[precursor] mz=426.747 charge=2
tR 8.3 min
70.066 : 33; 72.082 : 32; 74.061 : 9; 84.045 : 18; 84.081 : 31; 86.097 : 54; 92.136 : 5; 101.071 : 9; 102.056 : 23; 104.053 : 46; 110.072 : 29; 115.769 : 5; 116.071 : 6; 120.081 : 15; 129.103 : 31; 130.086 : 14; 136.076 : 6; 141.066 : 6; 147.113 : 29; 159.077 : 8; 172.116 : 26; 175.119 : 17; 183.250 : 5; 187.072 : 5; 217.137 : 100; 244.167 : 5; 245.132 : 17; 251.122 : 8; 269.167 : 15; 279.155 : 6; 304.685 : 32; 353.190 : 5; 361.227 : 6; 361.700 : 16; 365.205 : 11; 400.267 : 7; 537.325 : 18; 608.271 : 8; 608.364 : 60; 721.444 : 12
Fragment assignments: 147.11 y1, 244.17 y2, 400.27 y3, 537.33 y4, 269.17 y4²⁺, 608.36 y5, 304.69 y5²⁺, 721.44 y6, 361.23 y6²⁺, 245.13 b2, 129.10 y1-H2O, 130.09 y1-NH3, 217.14 a2, 365.21 internal AHR, 70.07 Imm-P, 84.08 Imm-K-NH3, 86.10 Imm-L/I, 104.05 Imm-M, 110.07 Imm-H
Best match: MIAHRPK, 0.99
Modified residues: none | Formula: C37H65N13O8S | Explained intensity: 70% | Neutral mass: 851.479 Da

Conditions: Digestion: trypsin. Acquired with HCD fragmentation.